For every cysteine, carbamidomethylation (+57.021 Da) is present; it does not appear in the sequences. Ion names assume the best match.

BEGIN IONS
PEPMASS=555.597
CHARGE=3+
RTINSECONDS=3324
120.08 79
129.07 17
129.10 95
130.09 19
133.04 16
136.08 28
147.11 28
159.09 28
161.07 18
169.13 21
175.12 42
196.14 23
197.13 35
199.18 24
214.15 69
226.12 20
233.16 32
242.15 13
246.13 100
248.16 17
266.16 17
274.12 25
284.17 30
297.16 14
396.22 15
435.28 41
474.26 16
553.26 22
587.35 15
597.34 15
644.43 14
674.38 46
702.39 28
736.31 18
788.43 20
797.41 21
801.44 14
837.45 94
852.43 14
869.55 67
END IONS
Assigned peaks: -
Candidate peptides: none found

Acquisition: Origin (species): Dreissena polymorpha. The sample was digested using trypsin. Recorded on Q Exactive.